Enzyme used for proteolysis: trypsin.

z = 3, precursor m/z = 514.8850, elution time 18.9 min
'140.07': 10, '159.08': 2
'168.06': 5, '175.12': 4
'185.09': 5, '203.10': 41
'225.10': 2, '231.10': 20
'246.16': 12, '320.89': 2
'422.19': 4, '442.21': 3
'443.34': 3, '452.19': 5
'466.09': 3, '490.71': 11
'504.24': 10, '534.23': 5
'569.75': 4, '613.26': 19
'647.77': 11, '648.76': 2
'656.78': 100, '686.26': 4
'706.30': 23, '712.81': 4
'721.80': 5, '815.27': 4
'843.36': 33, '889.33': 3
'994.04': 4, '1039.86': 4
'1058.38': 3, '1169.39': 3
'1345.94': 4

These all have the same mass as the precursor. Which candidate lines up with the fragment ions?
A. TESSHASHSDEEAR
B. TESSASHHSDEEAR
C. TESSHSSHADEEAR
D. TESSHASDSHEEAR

Chosen: B (TESSASHHSDEEAR).

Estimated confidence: confident, 99%
Labelled peaks: 159.08 internal SA | 175.12 y1 | 203.10 a2 | 225.10 internal SH | 231.10 b2 | 246.16 y2 | 422.19 y7++ | 490.71 y8++ | 504.24 y4 | 534.23 y9++ | 569.75 y10++ | 613.26 y11++ | 647.77 y12-H2O++ | 656.78 y12++ | 706.30 y6 | 843.36 y7